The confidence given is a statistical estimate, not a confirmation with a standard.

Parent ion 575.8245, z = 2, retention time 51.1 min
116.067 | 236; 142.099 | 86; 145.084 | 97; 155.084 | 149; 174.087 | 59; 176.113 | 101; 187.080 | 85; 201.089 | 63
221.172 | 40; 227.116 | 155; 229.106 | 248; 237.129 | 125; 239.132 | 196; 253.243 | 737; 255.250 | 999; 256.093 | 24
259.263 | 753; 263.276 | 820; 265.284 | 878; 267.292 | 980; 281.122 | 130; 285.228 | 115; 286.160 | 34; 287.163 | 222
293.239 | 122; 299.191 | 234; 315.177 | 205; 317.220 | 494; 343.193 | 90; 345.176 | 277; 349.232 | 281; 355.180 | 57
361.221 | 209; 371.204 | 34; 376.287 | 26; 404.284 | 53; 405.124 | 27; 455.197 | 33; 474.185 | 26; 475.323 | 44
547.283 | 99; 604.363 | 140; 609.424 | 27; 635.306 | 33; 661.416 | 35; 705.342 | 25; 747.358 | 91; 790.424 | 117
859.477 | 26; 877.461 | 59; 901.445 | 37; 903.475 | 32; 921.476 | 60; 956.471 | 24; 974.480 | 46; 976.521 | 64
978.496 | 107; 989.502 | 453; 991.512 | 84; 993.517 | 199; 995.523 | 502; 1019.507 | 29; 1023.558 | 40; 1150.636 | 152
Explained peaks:
361.22 y3 +SVR
547.28 y5 +AD
747.36 y7 +AE
404.28 b1 +[TMTpro]-V
475.32 b2 +A
604.36 b3 +E
790.42 b5 +AD
877.46 b6 +S
976.52 b7 +V
376.29 a1
1150.64 prec
Best match: [TMTpro]-VAEADSVR (moderate, 75%)

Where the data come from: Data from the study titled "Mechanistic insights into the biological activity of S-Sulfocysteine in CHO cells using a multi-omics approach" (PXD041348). The sample under study is from Cricetulus griseus. Sample conditions: run type: fraction series; strain: CHO-K1 GS; material: cells; extract: tryptic peptides, high pH reversed-phase fraction; fraction: fraction 1. Peptides were generated by digestion with trypsin. Instrument | timsTOF Pro.